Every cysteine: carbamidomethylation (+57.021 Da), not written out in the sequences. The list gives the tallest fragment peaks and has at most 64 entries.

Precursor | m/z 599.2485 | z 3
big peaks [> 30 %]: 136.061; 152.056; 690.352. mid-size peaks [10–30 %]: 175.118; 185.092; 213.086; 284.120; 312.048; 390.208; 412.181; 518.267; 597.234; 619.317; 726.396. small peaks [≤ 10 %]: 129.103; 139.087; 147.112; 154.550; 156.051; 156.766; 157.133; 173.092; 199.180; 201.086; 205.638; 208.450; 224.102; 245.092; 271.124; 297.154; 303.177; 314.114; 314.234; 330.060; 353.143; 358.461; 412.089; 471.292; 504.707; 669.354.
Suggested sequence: DPAQPM(ox)S(ph)PGEATQSGAR, probability 75%; else DPAQPMS(ph)P(ox)GEATQSGAR, probability 25%
Too few site-determining ions to place the modification firmly.
Protein: Myb-binding protein 1A (MYBBP1A, Q9BQG0)
Position in protein: 5-21
Species: Homo sapiens
Assigned peaks, assuming the first: 690.352 (y7), 619.317 (y6), 412.181 (b4), 284.120 (b3), 390.208 (y4), 175.118 (y1), 518.267 (y5), 213.086 (b2), 185.092 (a2), 297.154 (int PAQ), 303.177 (y3)

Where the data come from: The sample analysed here came from Homo sapiens. Experimental condition: material: cancer cell line. Digestion enzyme: trypsin. The peptides were measured on Q Exactive Plus.